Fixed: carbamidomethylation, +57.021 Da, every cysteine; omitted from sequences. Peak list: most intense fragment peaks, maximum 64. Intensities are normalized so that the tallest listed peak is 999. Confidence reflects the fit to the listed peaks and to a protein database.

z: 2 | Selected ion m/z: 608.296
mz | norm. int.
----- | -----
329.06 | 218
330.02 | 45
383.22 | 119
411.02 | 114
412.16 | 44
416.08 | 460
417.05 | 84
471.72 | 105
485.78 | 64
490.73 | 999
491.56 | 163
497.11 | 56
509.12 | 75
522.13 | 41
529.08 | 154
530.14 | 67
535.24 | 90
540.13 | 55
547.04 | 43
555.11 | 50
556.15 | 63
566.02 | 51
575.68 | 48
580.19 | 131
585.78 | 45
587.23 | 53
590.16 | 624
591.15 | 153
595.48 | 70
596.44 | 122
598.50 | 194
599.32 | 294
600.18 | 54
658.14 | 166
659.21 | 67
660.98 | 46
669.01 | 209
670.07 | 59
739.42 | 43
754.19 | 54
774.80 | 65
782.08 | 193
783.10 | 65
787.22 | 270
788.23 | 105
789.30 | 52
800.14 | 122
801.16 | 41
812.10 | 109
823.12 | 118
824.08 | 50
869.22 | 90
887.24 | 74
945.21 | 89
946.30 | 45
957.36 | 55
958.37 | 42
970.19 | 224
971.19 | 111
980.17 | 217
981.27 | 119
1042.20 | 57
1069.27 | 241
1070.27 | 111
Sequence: EEGIEEISPGR
Estimated confidence: very strong, 99%
Alternative assignments: none found
Chemical formula: C50H82N14O21
Calculated mass: 1214.5779 Da
Intensity explained: 32%
Backbone bonds with an ion: 6 of 10
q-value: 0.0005
Protein match: S1 motif domain-containing protein (KP509_11G080900, A0A8T2TT73)
Residues: 318-328
Measured neutral mass: 1214.577 Da
Order not fixed by the main ion series: G3-I4, P9-R11
Assigned peaks: 329.06 (y3) | 416.08 (y4) | 529.08 (y5) | 658.14 (y6) | 787.22 (y7) | 957.36 (y9) | 800.14 (b7) | 887.24 (b8) | 411.02 (b4-H2O) | 540.13 (b5-H2O) | 669.01 (b6-H2O) | 869.22 (b8-H2O) | 599.32 (p-H2O++) | 412.16 (b4-H2O isotope) | 417.05 (y4 isotope) | 670.07 (b6-H2O isotope) | 788.23 (y7 isotope) | 801.16 (b7 isotope) | 958.37 (y9 isotope)

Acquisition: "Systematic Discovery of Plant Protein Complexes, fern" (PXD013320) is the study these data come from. The sample was taken from Ceratopteris richardii. Sample details: run type: fraction series; material: frond extract; extract: native extract, size exclusion chromatography. Protein cleavage by trypsin. The experiment used Orbitrap Fusion as its mass spectrometer. Fragments were measured at unit resolution, so match them within 0.5 m/z.